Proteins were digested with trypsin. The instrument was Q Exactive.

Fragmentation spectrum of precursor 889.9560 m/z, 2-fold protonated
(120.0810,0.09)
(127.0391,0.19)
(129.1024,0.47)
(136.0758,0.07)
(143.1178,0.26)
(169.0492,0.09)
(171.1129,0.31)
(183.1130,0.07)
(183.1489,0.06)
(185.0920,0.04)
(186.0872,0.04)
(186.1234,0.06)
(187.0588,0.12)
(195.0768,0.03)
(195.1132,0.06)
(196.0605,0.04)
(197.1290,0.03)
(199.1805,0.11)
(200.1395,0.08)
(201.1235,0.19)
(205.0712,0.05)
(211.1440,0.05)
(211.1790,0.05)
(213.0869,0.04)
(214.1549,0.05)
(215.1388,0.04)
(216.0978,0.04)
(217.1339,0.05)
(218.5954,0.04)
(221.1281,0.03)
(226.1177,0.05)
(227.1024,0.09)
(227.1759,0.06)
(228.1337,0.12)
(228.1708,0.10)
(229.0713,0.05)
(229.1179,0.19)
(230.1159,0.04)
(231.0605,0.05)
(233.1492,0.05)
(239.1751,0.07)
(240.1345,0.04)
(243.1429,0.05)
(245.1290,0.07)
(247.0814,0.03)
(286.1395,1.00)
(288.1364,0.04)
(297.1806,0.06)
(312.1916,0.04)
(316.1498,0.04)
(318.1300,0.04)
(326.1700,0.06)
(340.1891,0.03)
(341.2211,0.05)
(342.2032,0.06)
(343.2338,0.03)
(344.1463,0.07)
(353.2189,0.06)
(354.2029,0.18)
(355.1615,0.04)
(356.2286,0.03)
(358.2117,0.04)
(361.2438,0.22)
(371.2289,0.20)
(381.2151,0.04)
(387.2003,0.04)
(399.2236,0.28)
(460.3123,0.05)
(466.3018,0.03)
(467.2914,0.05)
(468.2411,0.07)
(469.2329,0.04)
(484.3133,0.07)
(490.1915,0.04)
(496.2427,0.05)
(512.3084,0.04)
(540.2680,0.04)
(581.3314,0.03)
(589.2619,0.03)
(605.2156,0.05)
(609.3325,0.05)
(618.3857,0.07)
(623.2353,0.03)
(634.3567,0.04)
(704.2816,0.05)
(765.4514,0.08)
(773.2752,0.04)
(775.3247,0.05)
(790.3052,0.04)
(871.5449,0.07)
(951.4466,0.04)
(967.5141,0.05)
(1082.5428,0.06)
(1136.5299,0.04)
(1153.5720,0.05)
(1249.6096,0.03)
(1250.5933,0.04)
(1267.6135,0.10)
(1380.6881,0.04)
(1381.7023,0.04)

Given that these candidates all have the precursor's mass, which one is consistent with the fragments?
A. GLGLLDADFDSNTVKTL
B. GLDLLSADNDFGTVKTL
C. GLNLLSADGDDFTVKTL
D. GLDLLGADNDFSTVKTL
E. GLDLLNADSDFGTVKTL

GLDLLNADSDFGTVKTL (E). Totals of matched b and y ions: 6 for A, 11 for B, 5 for C, 9 for D and 14 for E.

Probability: 90%
Peak identities:
ion	m/z
imm F	120.0810
a2	143.1178
b2	171.1129
y2-H2O	215.1388
y2	233.1492
b3	286.1395
internal LLN	341.2211
internal LDL	342.2032
y3-H2O	343.2338
y3	361.2438
a4	371.2289
b4-H2O	381.2151
b4	399.2236
y4	460.3123
a5	484.3133
b5	512.3084
y6	618.3857
y7	765.4514
y9	967.5141
y10	1082.5428
y11	1153.5720
y12-H2O	1249.6096
y12-NH3	1250.5933
y12	1267.6135
y13	1380.6881
y13+i	1381.7023